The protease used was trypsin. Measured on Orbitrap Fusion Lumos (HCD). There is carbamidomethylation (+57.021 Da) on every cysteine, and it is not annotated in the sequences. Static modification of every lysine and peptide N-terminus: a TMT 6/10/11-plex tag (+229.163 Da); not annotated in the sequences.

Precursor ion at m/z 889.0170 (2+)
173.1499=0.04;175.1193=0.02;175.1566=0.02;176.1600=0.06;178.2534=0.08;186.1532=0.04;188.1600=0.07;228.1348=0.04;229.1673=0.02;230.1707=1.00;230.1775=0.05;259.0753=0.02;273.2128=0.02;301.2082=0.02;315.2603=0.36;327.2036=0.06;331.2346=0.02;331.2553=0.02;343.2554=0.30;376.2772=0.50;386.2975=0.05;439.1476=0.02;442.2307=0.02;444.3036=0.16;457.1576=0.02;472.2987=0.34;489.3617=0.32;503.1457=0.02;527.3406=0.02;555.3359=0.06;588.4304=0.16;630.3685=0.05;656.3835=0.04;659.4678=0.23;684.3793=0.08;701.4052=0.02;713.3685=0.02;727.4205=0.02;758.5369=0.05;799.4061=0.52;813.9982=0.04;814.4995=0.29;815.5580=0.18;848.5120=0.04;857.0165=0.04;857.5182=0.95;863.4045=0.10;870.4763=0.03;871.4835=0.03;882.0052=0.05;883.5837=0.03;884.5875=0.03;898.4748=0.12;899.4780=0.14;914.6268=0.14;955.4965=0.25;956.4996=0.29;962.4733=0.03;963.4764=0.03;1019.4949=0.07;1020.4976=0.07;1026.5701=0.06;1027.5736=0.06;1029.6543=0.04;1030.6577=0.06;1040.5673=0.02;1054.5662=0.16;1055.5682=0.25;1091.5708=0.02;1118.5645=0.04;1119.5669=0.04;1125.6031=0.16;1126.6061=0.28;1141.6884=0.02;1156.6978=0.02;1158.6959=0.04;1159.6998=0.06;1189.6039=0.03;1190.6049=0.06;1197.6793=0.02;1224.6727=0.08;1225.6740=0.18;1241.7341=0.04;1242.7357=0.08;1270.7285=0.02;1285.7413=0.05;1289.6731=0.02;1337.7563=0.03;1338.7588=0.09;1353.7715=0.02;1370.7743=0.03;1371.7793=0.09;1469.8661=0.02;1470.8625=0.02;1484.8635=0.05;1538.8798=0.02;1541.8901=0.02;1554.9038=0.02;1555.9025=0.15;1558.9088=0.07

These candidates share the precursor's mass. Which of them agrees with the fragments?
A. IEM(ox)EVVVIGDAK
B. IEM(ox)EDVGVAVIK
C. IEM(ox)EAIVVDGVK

Answer B: IEM(ox)EDVGVAVIK.

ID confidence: secure
Fragment matches: 228.1348 internal-GVA; 230.1707 tag ion; 315.2603 a1; 327.2036 internal-VGVA; 343.2554 b1; 376.2772 y1; 444.3036 a2; 472.2987 b2; 489.3617 y2; 555.3359 b3-CH4SO; 588.4304 y3; 659.4678 y4; 684.3793 b4-CH4SO; 758.5369 y5; 799.4061 b5-CH4SO; 815.5580 y6; 857.0165 parent-CH4SO++; 863.4045 b5; 898.4748 b6-CH4SO; 914.6268 y7; 955.4965 b7-CH4SO; 956.4996 b7-CH4SO iso1; 962.4733 b6; 963.4764 b6 iso1; 1019.4949 b7; 1020.4976 b7 iso1; 1029.6543 y8; 1054.5662 b8-CH4SO; 1118.5645 b8; 1119.5669 b8 iso1; 1125.6031 b9-CH4SO; 1158.6959 y9; 1189.6039 b9; 1224.6727 b10-CH4SO; 1241.7341 y10-CH4SO; 1337.7563 b11-CH4SO; 1370.7743 y11-CH4SO